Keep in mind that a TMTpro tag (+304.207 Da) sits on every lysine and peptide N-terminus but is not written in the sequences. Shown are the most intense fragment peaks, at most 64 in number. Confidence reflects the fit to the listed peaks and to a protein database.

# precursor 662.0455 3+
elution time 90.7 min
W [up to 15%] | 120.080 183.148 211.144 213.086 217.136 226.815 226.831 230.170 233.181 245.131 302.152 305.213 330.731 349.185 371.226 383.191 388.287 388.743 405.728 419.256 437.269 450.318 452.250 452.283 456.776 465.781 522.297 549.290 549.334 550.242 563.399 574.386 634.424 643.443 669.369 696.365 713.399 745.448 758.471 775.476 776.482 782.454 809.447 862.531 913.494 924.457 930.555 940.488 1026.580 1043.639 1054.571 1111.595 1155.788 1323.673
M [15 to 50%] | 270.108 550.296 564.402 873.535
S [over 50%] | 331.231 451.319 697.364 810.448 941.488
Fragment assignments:
120.08  immonium F
183.15  PL-CO internal
211.14  PL internal
213.09  PD internal
217.14  LM-CO internal
245.13  LM internal
270.11  GPD internal
302.15  MLG internal
305.21  tag ion
331.23  y3++
383.19  LGPD internal
388.74  y4++
419.26  b1+
437.27  y5++
451.32  y1+
456.78  y6-H2O++
465.78  y6++
522.30  a2+
550.30  b2+
564.40  y2+
643.44  y3-H2O+
669.37  a3+
697.36  b3+
758.47  y4-H2O+
776.48  y4+
782.45  a4+
810.45  b4+
873.54  y5+
913.49  a5+
924.46  b5-NH3+
930.56  y6+
941.49  b5+
1026.58  a6+
1043.64  y7+
1054.57  b6+
1111.60  b7+
1323.67  b9+
Best match: NMFLMLGPDPLK
Assignment confidence: 99%
Alternatives: -
PTMs: only the fixed ones | Share of listed intensity explained: 86% | Backbone bonds with an ion: 11 of 11 | Source protein: Translation initiation factor IF-3 (infC, Q6MMK9) | Protein's organism: Bdellovibrio bacteriovorus | Precursor neutral mass: 1983.115 Da | Order not shown by the fragments: none

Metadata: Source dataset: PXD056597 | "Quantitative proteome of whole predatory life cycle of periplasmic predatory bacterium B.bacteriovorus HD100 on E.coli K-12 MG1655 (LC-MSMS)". Sampled organism(s): Bdellovibrio bacteriovorus HD100. Sample conditions: strain: HD100 and K-12 MG1655; material: cell pellet; genotype: wild type; medium: Ca/HEPES buffer. The sample was digested using trypsin. The peptides were measured on Orbitrap Fusion Lumos.